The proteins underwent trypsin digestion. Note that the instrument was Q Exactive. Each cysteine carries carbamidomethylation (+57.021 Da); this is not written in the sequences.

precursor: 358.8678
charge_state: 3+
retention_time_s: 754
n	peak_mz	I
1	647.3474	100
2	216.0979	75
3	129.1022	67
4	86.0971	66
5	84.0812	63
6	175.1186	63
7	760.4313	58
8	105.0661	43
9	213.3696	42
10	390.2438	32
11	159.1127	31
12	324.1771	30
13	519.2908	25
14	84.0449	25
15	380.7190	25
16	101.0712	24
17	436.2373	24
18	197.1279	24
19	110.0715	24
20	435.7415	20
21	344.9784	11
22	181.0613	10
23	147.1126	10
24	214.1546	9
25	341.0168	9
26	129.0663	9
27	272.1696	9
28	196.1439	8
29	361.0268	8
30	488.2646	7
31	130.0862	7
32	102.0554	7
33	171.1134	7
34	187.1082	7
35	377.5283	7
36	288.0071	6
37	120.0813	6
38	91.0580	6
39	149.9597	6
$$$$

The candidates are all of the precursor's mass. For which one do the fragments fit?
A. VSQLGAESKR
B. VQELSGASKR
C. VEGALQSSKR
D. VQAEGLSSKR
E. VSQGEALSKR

A fits best. A count of matched b and y ions gives 9 for A, 3 for B, 3 for C, 3 for D and 6 for E.

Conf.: firm, 99%
What each peak is: E-18 immonium = 84.0449, K-17 immonium = 84.0812, L/I immonium = 86.0971, Q immonium = 101.0712, E immonium = 102.0554, internal GA = 129.0663, a2 = 159.1127, internal LG = 171.1134, y1 = 175.1186, b2 = 187.1082, internal SQ = 216.0979, y6^2 = 324.1771, y7^2 = 380.7190, y3 = 390.2438, y8-18^2 = 435.7415, y8-17^2 = 436.2373, y9^2 = 488.2646, y4 = 519.2908, y6 = 647.3474, y7 = 760.4313